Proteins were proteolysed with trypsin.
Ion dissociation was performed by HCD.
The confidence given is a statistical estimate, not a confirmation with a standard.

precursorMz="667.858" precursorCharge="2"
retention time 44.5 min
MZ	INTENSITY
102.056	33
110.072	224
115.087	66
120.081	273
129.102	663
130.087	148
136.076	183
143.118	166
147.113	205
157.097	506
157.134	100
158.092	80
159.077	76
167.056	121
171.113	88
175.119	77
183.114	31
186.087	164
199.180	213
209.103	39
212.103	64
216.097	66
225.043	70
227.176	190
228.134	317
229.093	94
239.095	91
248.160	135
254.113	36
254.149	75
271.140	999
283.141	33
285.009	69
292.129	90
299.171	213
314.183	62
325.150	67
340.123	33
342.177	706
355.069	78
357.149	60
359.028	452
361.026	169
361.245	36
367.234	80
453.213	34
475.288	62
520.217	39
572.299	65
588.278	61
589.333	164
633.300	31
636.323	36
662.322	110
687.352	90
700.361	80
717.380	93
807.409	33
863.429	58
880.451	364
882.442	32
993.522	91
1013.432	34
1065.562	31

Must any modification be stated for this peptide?
Yes, the peptide is modified: carbamylation on the N-terminus.

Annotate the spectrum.
ion	m/z
y1	147.113
y2	248.160
y3	361.245
y4	475.288
y5	589.333
y7	880.451
b1	157.097
b2	271.140
b3	342.177
y1-17	130.087
y5-17	572.299
y6-17	700.361
y7-17	863.429
b2-17	254.113
b3-17	325.150
a1	129.102
a3	314.183
int. NA-28	158.092
int. NA	186.087
int. NL	228.134
int. NN	229.093
int. YQ	292.129
int. NAI	299.171
int. QNN	357.149
int. YQNN	520.217
immonium Y	136.076

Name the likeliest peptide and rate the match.
(carb)-LNAIYQNNLTK (99%)

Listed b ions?
b1, b2 and b3.